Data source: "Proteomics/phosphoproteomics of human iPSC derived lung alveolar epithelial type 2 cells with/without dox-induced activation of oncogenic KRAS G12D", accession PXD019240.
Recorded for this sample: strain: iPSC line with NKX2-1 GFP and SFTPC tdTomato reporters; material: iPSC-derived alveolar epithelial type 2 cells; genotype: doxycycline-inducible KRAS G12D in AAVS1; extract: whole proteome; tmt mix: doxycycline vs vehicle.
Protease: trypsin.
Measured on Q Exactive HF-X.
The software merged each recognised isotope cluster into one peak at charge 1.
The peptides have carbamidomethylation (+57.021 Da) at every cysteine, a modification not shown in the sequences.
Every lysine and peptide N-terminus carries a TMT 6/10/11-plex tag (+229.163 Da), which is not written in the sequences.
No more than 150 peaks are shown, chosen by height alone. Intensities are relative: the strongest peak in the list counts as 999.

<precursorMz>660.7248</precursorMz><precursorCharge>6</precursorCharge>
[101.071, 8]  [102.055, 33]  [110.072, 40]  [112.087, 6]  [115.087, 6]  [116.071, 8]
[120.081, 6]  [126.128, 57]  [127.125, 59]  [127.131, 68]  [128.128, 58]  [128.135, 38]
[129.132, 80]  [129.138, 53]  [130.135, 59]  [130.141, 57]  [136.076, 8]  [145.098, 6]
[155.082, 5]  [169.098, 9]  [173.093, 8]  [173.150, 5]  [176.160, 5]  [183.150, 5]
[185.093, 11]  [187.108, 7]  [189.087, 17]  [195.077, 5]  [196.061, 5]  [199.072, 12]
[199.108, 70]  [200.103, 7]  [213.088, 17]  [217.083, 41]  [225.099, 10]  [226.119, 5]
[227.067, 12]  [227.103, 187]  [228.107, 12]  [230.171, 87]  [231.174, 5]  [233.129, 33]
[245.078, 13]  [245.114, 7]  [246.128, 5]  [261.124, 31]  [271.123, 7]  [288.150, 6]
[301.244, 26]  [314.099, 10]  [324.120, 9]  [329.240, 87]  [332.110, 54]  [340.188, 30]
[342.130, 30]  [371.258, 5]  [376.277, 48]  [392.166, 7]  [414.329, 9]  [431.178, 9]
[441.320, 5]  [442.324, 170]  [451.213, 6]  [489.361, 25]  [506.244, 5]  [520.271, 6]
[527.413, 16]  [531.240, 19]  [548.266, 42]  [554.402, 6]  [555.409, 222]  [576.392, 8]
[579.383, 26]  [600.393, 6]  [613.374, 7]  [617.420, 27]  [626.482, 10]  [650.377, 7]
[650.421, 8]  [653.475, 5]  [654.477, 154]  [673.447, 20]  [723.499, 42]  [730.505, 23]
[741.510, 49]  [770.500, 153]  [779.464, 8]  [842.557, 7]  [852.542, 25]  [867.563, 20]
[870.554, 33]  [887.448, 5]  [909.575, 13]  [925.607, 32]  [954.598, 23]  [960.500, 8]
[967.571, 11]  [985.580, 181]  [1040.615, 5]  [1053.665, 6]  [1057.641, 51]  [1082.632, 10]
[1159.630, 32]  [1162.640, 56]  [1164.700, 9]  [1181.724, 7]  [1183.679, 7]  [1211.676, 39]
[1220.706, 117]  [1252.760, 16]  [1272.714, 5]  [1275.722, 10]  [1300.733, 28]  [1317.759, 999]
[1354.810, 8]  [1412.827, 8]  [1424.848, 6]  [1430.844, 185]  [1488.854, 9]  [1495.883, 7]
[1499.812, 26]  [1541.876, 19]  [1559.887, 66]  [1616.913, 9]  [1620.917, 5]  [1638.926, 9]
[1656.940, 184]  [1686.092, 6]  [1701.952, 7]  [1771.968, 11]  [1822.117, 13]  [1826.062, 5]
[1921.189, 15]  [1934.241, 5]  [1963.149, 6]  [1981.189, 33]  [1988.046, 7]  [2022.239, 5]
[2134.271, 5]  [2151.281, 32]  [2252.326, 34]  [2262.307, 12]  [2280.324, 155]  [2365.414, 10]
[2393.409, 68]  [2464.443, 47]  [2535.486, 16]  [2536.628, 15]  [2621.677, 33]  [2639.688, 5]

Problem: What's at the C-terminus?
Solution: Lysine, K.

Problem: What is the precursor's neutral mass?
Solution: 3958.305 Da, i.e. (m/z − 1.00728) × 6.

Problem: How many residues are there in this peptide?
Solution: The peptide is 28 residues long.

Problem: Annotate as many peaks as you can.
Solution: 376.277 -> y1 +K | 489.361 -> y2 +L | 617.420 -> y3 +Q | 730.505 -> y4 +L | 867.563 -> y5 +H | 954.598 -> y6 +S | 1053.665 -> y7 +V | 1181.724 -> y8 +Q | 1252.760 -> y9 +A | 1424.848 -> y11 +AT | 1495.883 -> y12 +A | 329.240 -> b1 +V | 442.324 -> b2 +L | 579.383 -> b3 +H | 650.421 -> b4 +A | 779.464 -> b5 +E | 1822.117 -> b10 | 1921.189 -> b11 +V | 2022.239 -> b12 +T | 2151.281 -> b13 +E | 2280.324 -> b14 +E | 2393.409 -> b15 +L | 2464.443 -> b16 +A | 2535.486 -> b17 +A | 600.393 -> y3-NH3 | 1164.700 -> y8-NH3 | 2134.271 -> b13-NH3 | 2262.307 -> b14-H2O | 301.244 -> a1 | 414.329 -> a2 | 2252.326 -> a14 | 2365.414 -> a15 | 101.071 -> immonium Q | 102.055 -> immonium E | 110.072 -> immonium H | 230.171 -> tag ion | 126.128 -> reporter | 127.125 -> reporter | 127.131 -> reporter | 128.128 -> reporter | 128.135 -> reporter | 129.132 -> reporter | 129.138 -> reporter | 130.135 -> reporter | 130.141 -> reporter | 231.174 -> tag ion 13C

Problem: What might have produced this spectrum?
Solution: VLHAEQEKAKVTEELAAATAQVSHLQLK
Certainty: almost certain

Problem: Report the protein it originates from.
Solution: FK506-binding protein 15 (FKBP15, Q5T1M5), residues 631 to 658.

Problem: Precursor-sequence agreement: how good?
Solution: The error is +0.6 ppm, given a calculated m/z of 660.7244.

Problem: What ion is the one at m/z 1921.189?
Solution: The ion observed at m/z 1921.189 is b11. It represents the first 11 residues (VLHAEQEKAKV), charge 1+.